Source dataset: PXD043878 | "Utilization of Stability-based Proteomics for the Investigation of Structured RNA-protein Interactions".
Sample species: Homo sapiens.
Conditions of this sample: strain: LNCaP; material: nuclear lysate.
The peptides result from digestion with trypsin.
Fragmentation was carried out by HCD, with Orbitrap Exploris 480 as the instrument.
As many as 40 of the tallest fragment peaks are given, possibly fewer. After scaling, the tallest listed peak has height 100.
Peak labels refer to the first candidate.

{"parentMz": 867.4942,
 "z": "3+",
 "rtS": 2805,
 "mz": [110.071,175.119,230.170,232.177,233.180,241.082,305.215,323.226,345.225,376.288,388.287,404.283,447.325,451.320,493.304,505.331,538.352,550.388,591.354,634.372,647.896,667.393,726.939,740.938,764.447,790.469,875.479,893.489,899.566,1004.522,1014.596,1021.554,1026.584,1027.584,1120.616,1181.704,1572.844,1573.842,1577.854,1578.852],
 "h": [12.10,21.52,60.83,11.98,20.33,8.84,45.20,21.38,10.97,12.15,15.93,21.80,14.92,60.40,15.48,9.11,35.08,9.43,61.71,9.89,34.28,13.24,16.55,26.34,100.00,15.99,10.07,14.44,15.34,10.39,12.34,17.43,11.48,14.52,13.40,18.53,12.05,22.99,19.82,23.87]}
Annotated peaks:
- y1 +K(tmtpro), 451.32
- y2 +S, 538.35
- y3 +E, 667.39
- y4 +P, 764.45
- y5 +E, 893.49
- y6 +Q, 1021.55
- y7 +V, 1120.62
- b1 +(tmtpro)-V, 404.28
- b2 +T, 505.33
- b3 +E, 634.37
- b5 +K(tmtpro)D, 1181.70
- b5++, 591.35
- b6++ +I, 647.90
- b7++ +W, 740.94
- b8++ +V, 790.47
- y5-H2O, 875.48
- y6-NH3, 1004.52
- a1, 376.29
- tag ion, 305.22
Shortlist:
* (tmtpro)-VTEK(tmtpro)DIWVQEPESK(tmtpro) | 0.99
Mods: a TMTpro tag on the N-terminus, a TMTpro tag on K4 and a TMTpro tag on K14
Elemental formula: C99[13C]21H193N21[15N]6O35
Calculated mass: 2599.4679 Da
Error: -2.7 ppm
Bond coverage: 12 of 13
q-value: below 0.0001
Stretches of unproven order: K4-D5